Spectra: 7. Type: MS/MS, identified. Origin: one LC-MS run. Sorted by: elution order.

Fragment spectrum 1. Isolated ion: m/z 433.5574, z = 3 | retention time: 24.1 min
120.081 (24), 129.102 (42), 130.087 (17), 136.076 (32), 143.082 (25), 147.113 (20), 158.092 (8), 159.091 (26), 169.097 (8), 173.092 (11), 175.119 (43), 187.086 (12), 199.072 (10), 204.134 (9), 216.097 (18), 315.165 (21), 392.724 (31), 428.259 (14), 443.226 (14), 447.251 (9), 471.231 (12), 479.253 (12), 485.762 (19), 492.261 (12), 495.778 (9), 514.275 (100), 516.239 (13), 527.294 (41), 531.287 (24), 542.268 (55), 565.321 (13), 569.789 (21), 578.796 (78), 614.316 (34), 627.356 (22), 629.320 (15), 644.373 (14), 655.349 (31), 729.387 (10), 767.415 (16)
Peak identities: b2 (143.08), y1-NH3 (158.09), imm W (159.09), y1 (175.12), y7 2+ (392.72), y8 2+ (485.76), y9 2+ (514.28), y5 (527.29), y10-H2O 2+ (569.79), y10 2+ (578.80), y11 2+ (614.32), y7-NH3 (767.42)
Peptide call: AAEGWTRPPSAR (0.99)
Mods: none
Intensity explained: 47%
Neutral mass: 1297.650 Da

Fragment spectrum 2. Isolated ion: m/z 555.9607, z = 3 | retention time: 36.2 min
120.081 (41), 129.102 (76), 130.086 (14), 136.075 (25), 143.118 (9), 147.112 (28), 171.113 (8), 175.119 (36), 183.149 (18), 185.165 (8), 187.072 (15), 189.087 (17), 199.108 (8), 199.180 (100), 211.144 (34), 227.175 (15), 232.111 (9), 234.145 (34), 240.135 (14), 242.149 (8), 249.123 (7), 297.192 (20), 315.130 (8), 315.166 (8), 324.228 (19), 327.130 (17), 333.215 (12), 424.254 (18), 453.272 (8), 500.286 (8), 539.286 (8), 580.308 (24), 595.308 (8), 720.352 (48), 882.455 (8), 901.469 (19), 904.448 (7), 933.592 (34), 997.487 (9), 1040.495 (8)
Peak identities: imm F (120.08), y1-H2O (129.10), y1-NH3 (130.09), y1 (147.11), a2 (199.18), b2 (227.18), y2 (234.15), int(IGA) (242.15), int(GAGE) (315.13), int(GEK) (315.17), y3 (333.22), y5 (595.31), y14 2+ (720.35), y8 (882.46), y9 (997.49)
Peptide call: IIGAGEKDSVTFDVSK (0.90)
Mods: none
Intensity explained: 51%
Neutral mass: 1664.860 Da

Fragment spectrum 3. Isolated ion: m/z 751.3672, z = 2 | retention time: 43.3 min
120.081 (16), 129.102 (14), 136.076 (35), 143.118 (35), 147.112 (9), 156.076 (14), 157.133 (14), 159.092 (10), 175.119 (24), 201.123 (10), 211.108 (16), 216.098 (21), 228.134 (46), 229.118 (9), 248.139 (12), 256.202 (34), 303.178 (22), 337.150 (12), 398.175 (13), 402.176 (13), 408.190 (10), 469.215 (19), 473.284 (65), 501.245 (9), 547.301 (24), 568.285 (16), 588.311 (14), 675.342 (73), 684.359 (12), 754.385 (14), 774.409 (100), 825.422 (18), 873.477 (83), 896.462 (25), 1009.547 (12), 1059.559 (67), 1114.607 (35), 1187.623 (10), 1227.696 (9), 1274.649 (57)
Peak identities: imm Y (136.08), y1 (156.08), y4 (398.18), y5 (469.22), y6 (568.29), y8 (754.39), y9 (825.42), y10 (896.46), y11 (1009.55)
Peptide call: GSGYQLAASVVAGNAH (0.90)
Mods: none
Intensity explained: 16%
Neutral mass: 1500.720 Da
Probably mixed in: VQSQWVVSDGQLR (2+, m/z 751.39): y1 (175.12), b2 (228.13), y4 (473.28), y5 (588.31), y6 (675.34), y7 (774.41), y8 (873.48), y9 (1059.56), y10 (1187.62), y11 (1274.65)

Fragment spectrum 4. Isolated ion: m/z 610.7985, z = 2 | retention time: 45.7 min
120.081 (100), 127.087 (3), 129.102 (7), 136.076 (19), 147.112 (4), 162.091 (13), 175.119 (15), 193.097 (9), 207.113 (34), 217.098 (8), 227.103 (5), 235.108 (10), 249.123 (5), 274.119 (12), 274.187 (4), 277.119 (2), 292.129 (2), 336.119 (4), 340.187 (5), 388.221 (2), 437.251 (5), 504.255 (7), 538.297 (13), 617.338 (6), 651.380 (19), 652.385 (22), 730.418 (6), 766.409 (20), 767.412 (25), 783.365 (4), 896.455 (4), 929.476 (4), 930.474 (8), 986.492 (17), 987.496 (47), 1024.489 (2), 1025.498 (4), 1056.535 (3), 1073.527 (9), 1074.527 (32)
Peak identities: imm F (120.08), imm Y (136.08), y1 (175.12), a2 (207.11), b2-H2O (217.10), b2 (235.11), b3-H2O (274.12), y2 (274.19), b3 (292.13), int(GYD) (336.12), y3 (437.25), y4 (538.30), y5 (651.38), y6 (766.41), y7 (929.48), y8 (986.49), y9 (1073.53)
Peptide call: FSGYDLTYVR (0.99)
Mods: none
Intensity explained: 57%
Neutral mass: 1219.582 Da

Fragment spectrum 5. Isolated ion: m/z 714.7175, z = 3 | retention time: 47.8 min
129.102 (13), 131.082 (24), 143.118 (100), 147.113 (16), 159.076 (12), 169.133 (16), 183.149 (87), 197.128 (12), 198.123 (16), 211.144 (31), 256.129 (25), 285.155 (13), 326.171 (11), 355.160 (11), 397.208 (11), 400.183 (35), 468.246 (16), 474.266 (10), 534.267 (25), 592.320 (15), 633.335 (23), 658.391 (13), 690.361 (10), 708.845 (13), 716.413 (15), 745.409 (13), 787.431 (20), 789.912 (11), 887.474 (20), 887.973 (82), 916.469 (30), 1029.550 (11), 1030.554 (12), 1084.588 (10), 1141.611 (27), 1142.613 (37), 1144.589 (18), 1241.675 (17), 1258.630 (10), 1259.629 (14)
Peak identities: y1-H2O (129.10), a2 (131.08), y1 (147.11), b2 (159.08), b3 (256.13), y7 (745.41), y17 2+ (887.47), y10 (1084.59), y11 (1141.61), y11 M+1 (1142.61)
Peptide call: SAPLPVEAHVGPELAGEELVK (0.90)
Mods: none
Intensity explained: 22%
Neutral mass: 2141.131 Da

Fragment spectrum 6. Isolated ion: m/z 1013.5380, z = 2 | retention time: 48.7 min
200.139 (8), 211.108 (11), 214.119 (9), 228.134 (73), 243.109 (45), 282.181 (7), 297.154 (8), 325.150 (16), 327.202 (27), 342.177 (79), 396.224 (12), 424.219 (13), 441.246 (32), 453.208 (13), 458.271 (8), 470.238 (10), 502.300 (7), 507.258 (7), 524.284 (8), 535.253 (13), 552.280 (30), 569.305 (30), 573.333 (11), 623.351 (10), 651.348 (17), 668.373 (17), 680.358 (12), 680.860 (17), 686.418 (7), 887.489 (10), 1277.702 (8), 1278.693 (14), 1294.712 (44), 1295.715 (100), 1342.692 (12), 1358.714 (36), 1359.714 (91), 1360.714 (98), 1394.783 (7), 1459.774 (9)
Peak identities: a2 (200.14), b2-NH3 (211.11), b2 (228.13), b3 (327.20), int(QVN) (342.18), b4-NH3 (424.22), b4 (441.25), int(QVNQ) (470.24), y4 (502.30), b5-NH3 (552.28), b5 (569.31), y5 (573.33), b6-NH3 (651.35), b6 (668.37), y6 (686.42), y8 (887.49), y13-CH4SO (1294.71), y13 (1358.71)
Peptide call: VQVNQVPGGM(ox)ISNLANQLK (0.95)
Mods: oxidation on M10
Intensity explained: 47%
Neutral mass: 2025.061 Da

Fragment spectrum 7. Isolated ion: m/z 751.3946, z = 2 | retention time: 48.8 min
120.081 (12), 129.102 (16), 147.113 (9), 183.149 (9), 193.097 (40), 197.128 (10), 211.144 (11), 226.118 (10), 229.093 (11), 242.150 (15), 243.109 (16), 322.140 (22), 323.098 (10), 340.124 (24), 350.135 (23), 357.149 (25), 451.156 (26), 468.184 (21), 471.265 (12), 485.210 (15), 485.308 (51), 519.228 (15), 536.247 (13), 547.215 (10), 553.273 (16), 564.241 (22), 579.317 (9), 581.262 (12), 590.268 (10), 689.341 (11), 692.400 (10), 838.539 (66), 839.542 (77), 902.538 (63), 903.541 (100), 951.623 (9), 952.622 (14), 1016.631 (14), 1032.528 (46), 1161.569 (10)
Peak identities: imm F (120.08), b3 (242.15), y4 (519.23), y5 (590.27), y6 (689.34), y9 (1032.53), y10 (1161.57)
Peptide call: LGAVEPFVVAPC(cam)SR (0.90)
Mods: carbamidomethylation on C12
Intensity explained: 13%
Neutral mass: 1500.775 Da

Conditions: The protease here was trypsin. These are HCD spectra acquired on Q Exactive Plus.